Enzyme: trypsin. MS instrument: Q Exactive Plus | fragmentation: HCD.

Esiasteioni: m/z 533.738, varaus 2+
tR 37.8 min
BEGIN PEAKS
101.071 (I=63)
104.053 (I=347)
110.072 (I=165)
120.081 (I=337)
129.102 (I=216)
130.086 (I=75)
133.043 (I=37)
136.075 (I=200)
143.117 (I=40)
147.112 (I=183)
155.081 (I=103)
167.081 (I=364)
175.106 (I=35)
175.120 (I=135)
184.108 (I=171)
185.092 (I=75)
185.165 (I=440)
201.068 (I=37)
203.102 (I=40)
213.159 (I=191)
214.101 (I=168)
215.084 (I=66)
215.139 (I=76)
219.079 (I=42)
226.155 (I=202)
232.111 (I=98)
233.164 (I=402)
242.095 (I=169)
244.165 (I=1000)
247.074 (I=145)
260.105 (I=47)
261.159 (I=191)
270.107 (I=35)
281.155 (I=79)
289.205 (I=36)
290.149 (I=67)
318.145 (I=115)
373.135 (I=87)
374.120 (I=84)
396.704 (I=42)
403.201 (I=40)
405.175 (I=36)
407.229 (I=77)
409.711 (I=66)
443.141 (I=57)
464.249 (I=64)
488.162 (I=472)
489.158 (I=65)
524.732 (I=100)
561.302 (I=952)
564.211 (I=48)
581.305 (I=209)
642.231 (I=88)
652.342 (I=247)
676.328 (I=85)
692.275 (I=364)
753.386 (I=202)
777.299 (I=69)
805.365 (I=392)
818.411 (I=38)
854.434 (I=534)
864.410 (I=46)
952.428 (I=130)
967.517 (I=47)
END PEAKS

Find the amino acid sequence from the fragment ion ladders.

With a charge of 2+, the precursor at m/z 533.738 amounts to 1065.461 Da as a neutral molecule.

y ladder from the C-terminus, baseline water + proton = 19.018:
y1 147.112: +128.094 = K
y2 244.165: +97.053 = P
y3 407.229: +163.064 = Y
y4 464.249: +57.020 = G
y5 561.302: +97.053 = P
y6 676.328: +115.026 = D
What is left from the last y ion to MH+: 390.14 = an unresolved gap

Combined: [390.14 Da]DPGYPK. These steps give only the mass of each gap.

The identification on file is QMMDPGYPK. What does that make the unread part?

QMM weighs 390.140, for the gap of 390.14.
The whole peptide comes to 1065.462 Da, against 1065.461 measured.

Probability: 99%
Matched peaks: [(101.07, "a1+"), (104.05, "imm. M"), (129.10, "y1-H2O+"), (130.09, "y1-NH3+"), (136.08, "imm. Y"), (147.11, "y1+"), (226.16, "y2-H2O+"), (232.11, "a2+"), (242.10, "b2-H2O+"), (244.17, "y2+"), (260.11, "b2+"), (270.11, "internal-DPG"), (281.16, "y5++"), (318.15, "internal-PGY"), (373.14, "b3-H2O+"), (374.12, "b3-NH3+"), (407.23, "y3+"), (464.25, "y4+"), (488.16, "b4-H2O+"), (524.73, "parent-H2O++"), (561.30, "y5+"), (642.23, "b6-H2O+"), (676.33, "y6+")]
Likely also present: VLTTAGSYVR, 2+, precursor 533.80. Ions: y1+ 175.12, b2+ 213.16, y5+ 581.31, y6+ 652.34, y7+ 753.39, y8+ 854.43, y9+ 967.52